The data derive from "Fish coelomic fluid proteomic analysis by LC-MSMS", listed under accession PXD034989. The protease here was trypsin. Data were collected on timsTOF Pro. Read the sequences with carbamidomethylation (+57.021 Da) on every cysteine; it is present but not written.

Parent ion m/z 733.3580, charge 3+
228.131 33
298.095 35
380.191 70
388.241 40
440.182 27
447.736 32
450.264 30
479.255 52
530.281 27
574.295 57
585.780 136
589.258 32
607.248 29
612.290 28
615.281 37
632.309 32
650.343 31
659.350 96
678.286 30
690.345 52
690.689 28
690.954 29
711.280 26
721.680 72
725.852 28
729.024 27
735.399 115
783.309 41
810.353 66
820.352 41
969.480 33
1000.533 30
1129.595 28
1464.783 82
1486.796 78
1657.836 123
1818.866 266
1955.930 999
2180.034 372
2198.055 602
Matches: {"ELHCGDAVAVSTGGLVEDGRR": "90%"}
Modifications: only the fixed ones
Chemical formula: C89H148N30O33S
Error: -1.1 ppm
Neutral mass: 2197.052 Da
Order not fixed by the main ion series: C4-D6, V8-S11, T12-V16, E17-D18, G19-R21
Fragment matches: 298.095 is internal HC | 380.191 is b(3) | 388.241 is y(3) | 530.281 is y(10)++ | 615.281 is y(5)-NH3 | 632.309 is y(5) | 650.343 is y(13)-NH3++ | 690.345 is y(20)+++ | 783.309 is b(7) | 1486.796 is y(15) | 1818.866 is y(18) | 1955.930 is y(19) | 2198.055 is precursor